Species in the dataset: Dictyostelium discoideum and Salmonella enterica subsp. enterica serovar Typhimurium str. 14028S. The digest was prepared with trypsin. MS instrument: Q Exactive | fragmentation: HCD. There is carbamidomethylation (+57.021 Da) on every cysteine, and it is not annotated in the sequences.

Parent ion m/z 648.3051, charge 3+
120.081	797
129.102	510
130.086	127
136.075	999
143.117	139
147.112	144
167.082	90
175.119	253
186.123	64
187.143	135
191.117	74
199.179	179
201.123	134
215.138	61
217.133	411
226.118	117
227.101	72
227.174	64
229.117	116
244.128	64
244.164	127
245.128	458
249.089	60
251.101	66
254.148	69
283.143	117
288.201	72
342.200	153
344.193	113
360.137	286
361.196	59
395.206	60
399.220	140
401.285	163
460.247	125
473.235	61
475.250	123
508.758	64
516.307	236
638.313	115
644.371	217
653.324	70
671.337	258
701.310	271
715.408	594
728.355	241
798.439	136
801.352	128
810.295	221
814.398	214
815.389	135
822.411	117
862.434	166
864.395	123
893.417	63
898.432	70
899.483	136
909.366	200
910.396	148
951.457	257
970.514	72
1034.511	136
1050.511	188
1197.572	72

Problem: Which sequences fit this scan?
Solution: DKYCGDAVATM[Oxidation]AQDILR, probability 0.99

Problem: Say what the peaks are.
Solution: 136.075 = Y immonium, 175.119 = y1, 226.118 = b2-H2O, 227.101 = b2-NH3, 244.128 = b2, 288.201 = y2, 342.200 = internal DIL, 401.285 = y3, 473.235 = y8-H2O 2+, 508.758 = y9-H2O 2+, 516.307 = y4, 644.371 = y5, 715.408 = y6, 798.439 = y7-CH4SO, 810.295 = b7, 862.434 = y7, 899.483 = y8-CH4SO, 909.366 = b8, 1034.511 = y9

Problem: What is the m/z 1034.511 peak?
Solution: The ion at m/z 1034.511 is y9, corresponding to the last 9 residues (ATMAQDILR), charge 1+.

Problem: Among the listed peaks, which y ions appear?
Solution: y1, y2, y3, y4, y5, y6, y7 and y9.